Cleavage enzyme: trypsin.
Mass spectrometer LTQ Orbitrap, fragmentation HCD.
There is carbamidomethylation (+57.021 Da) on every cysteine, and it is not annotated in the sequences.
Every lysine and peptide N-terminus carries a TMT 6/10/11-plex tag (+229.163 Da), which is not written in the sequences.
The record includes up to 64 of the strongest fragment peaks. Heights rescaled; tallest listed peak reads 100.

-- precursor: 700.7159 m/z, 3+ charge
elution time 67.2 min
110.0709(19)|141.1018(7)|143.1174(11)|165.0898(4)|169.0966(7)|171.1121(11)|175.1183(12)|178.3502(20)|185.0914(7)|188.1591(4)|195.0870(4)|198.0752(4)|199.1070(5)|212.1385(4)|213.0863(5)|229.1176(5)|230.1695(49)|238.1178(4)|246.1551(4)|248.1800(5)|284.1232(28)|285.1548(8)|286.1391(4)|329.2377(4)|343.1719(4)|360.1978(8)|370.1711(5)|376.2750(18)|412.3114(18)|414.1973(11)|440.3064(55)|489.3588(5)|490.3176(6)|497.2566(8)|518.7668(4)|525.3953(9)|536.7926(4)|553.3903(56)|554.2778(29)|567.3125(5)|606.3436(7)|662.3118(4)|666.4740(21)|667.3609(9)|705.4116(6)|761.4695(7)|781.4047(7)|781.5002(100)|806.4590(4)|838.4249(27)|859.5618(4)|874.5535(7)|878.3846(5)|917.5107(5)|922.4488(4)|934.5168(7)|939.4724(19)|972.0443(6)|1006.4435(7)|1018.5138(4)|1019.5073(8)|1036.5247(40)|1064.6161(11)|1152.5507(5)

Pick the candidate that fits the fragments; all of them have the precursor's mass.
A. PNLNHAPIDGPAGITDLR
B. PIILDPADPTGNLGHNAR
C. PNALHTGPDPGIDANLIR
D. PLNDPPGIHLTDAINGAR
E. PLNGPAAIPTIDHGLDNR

Option B: PIILDPADPTGNLGHNAR. b and y ions matched to peaks: 1 for A, 16 for B, 1 for C, 3 for D and 3 for E.

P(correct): 0.99
Peak assignments: 110.0709 imm. H | 141.1018 int PA-CO | 143.1174 int LG-CO | 169.0966 int PA | 171.1121 int LG | 175.1183 y1 | 185.0914 int DP-CO | 195.0870 int GH | 199.1070 int PT | 213.0863 int DP | 229.1176 int LD | 230.1695 cleaved tag | 246.1551 y2 | 284.1232 int DPA | 285.1548 int GNL | 343.1719 y3-NH3 | 360.1978 y3 | 370.1711 int PTGN | 412.3114 a2 | 440.3064 b2 | 497.2566 y4 | 518.7668 y10^2+ | 525.3953 a3 | 553.3903 b3 | 554.2778 y5 | 666.4740 b4 | 667.3609 y6 | 781.4047 y7 | 781.5002 b5 | 838.4249 y8 | 922.4488 y9-NH3 | 939.4724 y9 | 1018.5138 y10-H2O | 1019.5073 y10-NH3 | 1036.5247 y10 | 1064.6161 b8